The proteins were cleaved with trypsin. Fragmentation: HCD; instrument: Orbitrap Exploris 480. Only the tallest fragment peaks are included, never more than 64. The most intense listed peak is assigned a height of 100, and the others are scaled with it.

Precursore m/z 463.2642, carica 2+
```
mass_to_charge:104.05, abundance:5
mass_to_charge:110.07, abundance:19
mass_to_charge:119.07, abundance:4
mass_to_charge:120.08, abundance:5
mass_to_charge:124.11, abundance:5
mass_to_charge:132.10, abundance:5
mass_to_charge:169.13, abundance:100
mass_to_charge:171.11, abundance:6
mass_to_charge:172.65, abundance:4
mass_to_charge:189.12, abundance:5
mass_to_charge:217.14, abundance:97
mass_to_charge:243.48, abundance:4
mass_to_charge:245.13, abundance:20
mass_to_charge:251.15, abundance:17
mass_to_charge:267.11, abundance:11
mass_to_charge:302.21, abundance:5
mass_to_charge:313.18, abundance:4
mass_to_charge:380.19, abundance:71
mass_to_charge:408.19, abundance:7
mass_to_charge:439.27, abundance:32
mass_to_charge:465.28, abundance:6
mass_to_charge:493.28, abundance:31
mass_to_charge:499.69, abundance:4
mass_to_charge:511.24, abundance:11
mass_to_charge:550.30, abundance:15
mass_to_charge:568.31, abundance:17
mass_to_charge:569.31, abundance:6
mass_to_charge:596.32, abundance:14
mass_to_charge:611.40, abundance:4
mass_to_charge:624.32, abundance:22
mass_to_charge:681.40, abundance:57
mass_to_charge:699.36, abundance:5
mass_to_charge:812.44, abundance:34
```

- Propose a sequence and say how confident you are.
  LMLEHLGL, probability 0.99

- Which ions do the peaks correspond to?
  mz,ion
104.05,Imm-M
110.07,Imm-H
132.10,y1
171.11,y2-H2O
189.12,y2
217.14,a2
245.13,b2
251.15,int(HL)
267.11,int(EH)
302.21,y3
380.19,int(LEH)
439.27,y4
493.28,int(LEHL)
511.24,int(MLEH)
550.30,y5-H2O
568.31,y5
596.32,a5
624.32,b5
681.40,y6
812.44,y7

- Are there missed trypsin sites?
  None.

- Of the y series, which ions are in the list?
  y1, y2, y3, y4, y5, y6 and y7.

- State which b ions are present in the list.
  b2 and b5.

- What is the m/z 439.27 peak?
  Assignment for m/z 439.27: y4, i.e. the last 4 residues (HLGL), charge 1+.